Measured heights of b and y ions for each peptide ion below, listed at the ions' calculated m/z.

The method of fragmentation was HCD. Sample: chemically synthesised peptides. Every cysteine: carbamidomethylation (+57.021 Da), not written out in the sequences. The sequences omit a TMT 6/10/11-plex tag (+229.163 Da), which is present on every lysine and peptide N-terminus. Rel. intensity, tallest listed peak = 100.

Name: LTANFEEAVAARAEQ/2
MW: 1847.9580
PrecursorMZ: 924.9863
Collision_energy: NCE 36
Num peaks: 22
147.076 41 y1
343.254 100 b1
444.302 44 b2
503.257 13 y4
515.339 35 b3
574.294 15 y5
629.382 33 b4
645.331 19 y6
744.400 21 y7
751.912 18 b12(2+)
776.450 23 b5
815.437 32 y8
851.952 29 b14(2+)
905.493 22 b6
1034.536 22 b7
1073.522 18 y10
1105.573 23 b8
1204.641 26 b9
1220.591 20 y11
1334.634 23 y12
1405.671 25 y13
1506.718 29 y14

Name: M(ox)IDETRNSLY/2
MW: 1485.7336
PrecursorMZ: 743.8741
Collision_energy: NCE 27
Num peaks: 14
295.165 8 y2
377.206 17 b1
490.290 10 b2
496.258 14 b6(2+)
553.279 9 b7(2+)
596.795 13 b8(2+)
605.317 42 b3
653.337 38 b9(2+)
734.359 42 b4
753.389 88 y6
835.407 8 b5
882.432 100 y7
997.458 22 y8
1110.543 34 y9

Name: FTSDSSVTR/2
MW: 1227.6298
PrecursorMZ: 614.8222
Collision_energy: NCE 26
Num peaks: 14
175.119 27 y1
276.167 3 y2
377.239 14 b1
478.286 3 b2
549.299 100 y5
565.318 2 b3
664.326 3 y6
680.345 96 b4
751.358 4 y7
767.377 3 b5
852.406 20 y8
854.409 12 b6
953.478 20 b7
1054.525 20 b8

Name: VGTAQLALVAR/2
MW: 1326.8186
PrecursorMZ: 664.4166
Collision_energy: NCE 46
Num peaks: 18
175.119 64 y1
246.156 12 y2
329.239 18 b1
345.224 9 y3
386.260 14 b2
458.309 7 y4
487.308 27 b3
529.346 8 y5
558.345 36 b4
642.430 5 y6
686.403 100 b5
770.488 4 y7
799.488 34 b6
841.525 6 y8
870.525 30 b7
942.573 2 y9
983.609 4 b8
999.595 13 y10

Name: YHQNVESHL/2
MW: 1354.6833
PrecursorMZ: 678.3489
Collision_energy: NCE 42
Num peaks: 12
269.161 63 y2
356.193 18 y3
386.701 100 b4(2+)
393.234 46 b1
436.235 31 b5(2+)
500.756 16 b6(2+)
530.292 60 b2
658.351 37 b3
772.394 59 b4
871.462 27 b5
1000.505 32 b6
1087.537 15 b7

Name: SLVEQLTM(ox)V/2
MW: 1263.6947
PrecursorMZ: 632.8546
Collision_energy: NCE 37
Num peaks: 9
265.122 40 y2
317.202 10 b1
366.169 17 y3
430.286 32 b2
529.355 62 b3
658.397 66 b4
786.456 100 b5
899.540 23 b6
1000.588 9 b7

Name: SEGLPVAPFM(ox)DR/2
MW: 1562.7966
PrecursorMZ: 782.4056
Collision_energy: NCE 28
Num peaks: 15
175.119 56 y1
290.146 8 y2
317.202 13 b1
446.245 32 b2
503.266 20 b3
616.350 100 b4
681.302 14 y5
713.403 3 b5
752.340 8 y6
812.472 29 b6
883.509 53 b7
948.461 49 y8
1118.566 10 y10
1247.609 4 y11
1389.692 9 b11

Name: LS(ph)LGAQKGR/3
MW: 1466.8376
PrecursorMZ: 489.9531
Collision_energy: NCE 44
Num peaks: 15
175.119 93 y1
232.140 29 y2
295.203 13 y3(2+)
343.254 100 b1
359.232 13 y4(2+)
394.751 20 y5(2+)
423.261 43 y6(2+)
479.803 45 y7(2+)
510.253 7 b2
589.398 11 y3
680.358 9 b4
717.457 6 y4
788.494 8 y5
845.515 25 y6
958.600 5 y7